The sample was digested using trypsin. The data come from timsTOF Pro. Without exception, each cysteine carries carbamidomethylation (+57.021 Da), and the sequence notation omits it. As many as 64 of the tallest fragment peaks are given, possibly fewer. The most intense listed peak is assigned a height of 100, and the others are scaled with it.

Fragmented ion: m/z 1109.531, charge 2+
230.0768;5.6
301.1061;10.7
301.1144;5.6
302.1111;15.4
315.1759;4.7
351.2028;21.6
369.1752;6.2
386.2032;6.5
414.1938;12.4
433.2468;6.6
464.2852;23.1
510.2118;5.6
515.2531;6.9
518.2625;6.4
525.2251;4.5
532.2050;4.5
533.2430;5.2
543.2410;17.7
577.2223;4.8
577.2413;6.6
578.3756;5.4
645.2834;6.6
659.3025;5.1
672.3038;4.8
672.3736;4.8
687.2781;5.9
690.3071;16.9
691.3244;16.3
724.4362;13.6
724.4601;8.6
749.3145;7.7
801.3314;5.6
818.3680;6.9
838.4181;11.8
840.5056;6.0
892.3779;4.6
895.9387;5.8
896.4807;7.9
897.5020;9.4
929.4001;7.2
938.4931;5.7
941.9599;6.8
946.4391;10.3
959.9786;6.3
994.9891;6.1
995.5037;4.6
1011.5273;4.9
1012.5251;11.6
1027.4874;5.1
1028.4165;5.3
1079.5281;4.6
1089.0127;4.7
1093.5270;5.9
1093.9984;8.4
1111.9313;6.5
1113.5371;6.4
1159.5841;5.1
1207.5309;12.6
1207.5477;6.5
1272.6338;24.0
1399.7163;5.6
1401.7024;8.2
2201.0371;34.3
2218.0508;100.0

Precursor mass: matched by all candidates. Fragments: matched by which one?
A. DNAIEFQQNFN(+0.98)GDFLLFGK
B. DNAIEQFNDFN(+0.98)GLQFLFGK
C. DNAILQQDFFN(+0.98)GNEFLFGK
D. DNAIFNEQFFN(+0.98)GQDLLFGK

A.

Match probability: 95%
Fragment assignments: 230.08 (b2), 301.11 (b3), 351.20 (y3), 386.20 (a4), 414.19 (b4), 464.29 (y4), 518.26 (internal IEFQ), 525.23 (b5-H2O), 543.24 (b5), 672.30 (b6-H2O), 690.31 (b6), 724.44 (y6), 801.33 (b7-NH3), 818.37 (b7), 838.42 (y14++), 896.48 (y8), 929.40 (b8-NH3), 946.44 (b8), 994.99 (y17++), 1011.53 (y9), 1207.53 (b10), 1272.63 (y11), 2218.05 (precursor)